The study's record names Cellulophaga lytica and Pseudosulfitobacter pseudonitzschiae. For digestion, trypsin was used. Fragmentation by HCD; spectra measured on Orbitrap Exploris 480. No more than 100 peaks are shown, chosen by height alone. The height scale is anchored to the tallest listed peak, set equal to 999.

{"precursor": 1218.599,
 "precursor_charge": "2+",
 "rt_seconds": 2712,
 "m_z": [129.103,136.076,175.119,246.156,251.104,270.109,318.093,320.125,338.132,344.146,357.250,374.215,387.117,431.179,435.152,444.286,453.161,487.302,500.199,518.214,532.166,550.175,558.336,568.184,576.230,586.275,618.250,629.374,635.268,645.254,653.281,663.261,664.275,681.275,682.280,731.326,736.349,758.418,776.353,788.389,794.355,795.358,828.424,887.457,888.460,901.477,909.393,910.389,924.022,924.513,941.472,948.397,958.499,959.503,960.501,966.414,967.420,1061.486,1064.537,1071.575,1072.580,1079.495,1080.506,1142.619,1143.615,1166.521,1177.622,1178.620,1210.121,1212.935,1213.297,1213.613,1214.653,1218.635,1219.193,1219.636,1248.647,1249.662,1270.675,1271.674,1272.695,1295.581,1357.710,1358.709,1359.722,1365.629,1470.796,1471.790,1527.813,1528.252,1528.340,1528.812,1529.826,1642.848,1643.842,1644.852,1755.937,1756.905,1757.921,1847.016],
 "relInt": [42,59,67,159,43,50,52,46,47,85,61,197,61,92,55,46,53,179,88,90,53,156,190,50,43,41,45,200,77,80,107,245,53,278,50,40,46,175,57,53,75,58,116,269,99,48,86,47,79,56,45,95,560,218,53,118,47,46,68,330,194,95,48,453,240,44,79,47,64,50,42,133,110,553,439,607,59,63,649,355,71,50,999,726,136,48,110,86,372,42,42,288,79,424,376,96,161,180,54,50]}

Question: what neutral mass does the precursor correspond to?
Take the m/z, subtract 1.00728, multiply what remains by 2, and you get 2435.183 Da.

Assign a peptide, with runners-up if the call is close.
LDDSSYIDGLSGAALAEEAALQAR (confidence 99%)

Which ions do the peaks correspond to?
| m/z | ion |
|---|---|
| 1357.710 | y14 |
| 1358.709 | y14 isotope |
| 1270.675 | y13 |
| 958.499 | y9 |
| 1142.619 | y11 |
| 1642.848 | y17 |
| 1643.842 | y17 isotope |
| 1527.813 | y16 |
| 1271.674 | y13 isotope |
| 1071.575 | y10 |
| 1528.812 | y16 isotope |
| 681.275 | b6 |
| 887.457 | y8 |
| 663.261 | b6-H2O |
| 1143.615 | y11 isotope |
| 959.503 | y9 isotope |
| 629.374 | y6 |
| 374.215 | y3 |
| 1072.580 | y10 isotope |
| 558.336 | y5 |
| 487.302 | y4 |
| 758.418 | y7 |
| 1755.937 | y18 |
| 246.156 | y2 |
| 1359.722 | y14 2nd isotope |
| 966.414 | b9 |
| 1470.796 | y15 |
| 653.281 | a6 |
| 888.460 | y8 isotope |
| 1644.852 | y17 2nd isotope |
| 1079.495 | b10 |
| 948.397 | b9-H2O |
| 431.179 | b4 |
| 518.214 | b5 |
| 500.199 | b5-H2O |
| 1471.790 | y15 isotope |
| 909.393 | b8 |
| 344.146 | b3 |
| 1529.826 | y16 2nd isotope |
| 794.355 | b7 |
| 175.119 | y1 |
| 136.076 | immonium Y |
| 795.358 | b7 isotope |
| 776.353 | b7-H2O |
| 453.161 | int. DSSY |
| 960.501 | y9 2nd isotope |
| 318.093 | int. DDS |
| 682.280 | b6 isotope |
| 1365.629 | b14 |
| 1080.506 | b10 isotope |
| 910.389 | b8 isotope |
| 967.420 | b9 isotope |
| 1061.486 | b10-H2O |
| 941.472 | y9-NH3 |
| 1166.521 | b11 |
| 251.104 | int. SY |
Likely also present: DATIQDLNTIKADITEEDYQKALYIIEENQR (3+), giving y6 788.389, y7 901.477, y8 1064.537, y9 1177.622